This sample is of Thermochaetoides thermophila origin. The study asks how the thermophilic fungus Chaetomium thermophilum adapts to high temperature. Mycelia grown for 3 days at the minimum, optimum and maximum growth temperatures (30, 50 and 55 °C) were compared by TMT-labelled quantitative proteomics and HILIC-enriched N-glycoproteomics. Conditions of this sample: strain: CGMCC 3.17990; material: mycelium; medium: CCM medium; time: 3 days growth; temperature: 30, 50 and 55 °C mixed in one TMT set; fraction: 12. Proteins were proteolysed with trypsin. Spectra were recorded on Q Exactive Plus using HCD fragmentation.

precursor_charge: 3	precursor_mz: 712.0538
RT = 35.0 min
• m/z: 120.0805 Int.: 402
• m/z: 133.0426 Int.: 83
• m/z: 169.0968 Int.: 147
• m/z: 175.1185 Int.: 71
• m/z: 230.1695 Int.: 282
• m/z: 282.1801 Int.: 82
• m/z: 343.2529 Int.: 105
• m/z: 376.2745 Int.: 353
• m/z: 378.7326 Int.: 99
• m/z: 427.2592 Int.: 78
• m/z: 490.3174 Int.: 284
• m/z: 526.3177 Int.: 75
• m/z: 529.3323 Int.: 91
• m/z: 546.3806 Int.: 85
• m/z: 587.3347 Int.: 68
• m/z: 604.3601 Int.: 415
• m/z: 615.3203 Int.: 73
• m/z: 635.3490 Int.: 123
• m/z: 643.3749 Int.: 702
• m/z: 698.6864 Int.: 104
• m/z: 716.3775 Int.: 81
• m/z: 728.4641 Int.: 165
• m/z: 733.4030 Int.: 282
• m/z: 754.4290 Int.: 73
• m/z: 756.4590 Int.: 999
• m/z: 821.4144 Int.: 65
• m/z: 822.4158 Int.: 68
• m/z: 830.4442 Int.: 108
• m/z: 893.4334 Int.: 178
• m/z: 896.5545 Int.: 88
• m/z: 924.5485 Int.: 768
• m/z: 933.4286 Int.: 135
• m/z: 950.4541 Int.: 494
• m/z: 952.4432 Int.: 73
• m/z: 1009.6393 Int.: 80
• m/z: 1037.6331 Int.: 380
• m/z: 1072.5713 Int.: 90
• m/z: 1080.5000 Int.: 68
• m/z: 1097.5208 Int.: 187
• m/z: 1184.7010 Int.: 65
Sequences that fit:
  [TMT6plex]-LWNLPALFGC[Carbamidomethyl]ENNK[TMT6plex] (0.99)
PTMs: a TMT 6/10/11-plex tag on the N-terminus, carbamidomethylation on C10 and a TMT 6/10/11-plex tag on K14; Formula: C92[13C]8H154N22[15N]2O25S; Monoisotopic mass: 2133.1447 Da; Mass error: -2.4 ppm; Share of listed intensity explained: 86%; Cleavages seen: 12 of 13; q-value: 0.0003; Protein match: Pyruvate dehydrogenase E1 component subunit alpha, mitochondrial (CTHT_0069820, G0SHF3); Residues: 232-245; Residues the ladder does not order: P5-A6
Peak identities:
| m/z | ion |
|---|---|
| 120.0805 | Imm-F |
| 133.0426 | Imm-C(cam) |
| 169.0968 | PA internal |
| 230.1695 | cleaved tag |
| 282.1801 | LPA internal |
| 343.2529 | b1 |
| 376.2745 | y1 |
| 490.3174 | y2 |
| 529.3323 | b2 |
| 587.3347 | y3-NH3 |
| 604.3601 | y3 |
| 643.3749 | b3 |
| 716.3775 | y4-NH3 |
| 728.4641 | a4 |
| 733.4030 | y4 |
| 756.4590 | b4 |
| 893.4334 | y5 |
| 896.5545 | a6 |
| 924.5485 | b6 |
| 933.4286 | y6-NH3 |
| 950.4541 | y6 |
| 1009.6393 | a7 |
| 1037.6331 | b7 |
| 1080.5000 | y7-NH3 |
| 1097.5208 | y7 |
| 1184.7010 | b8 |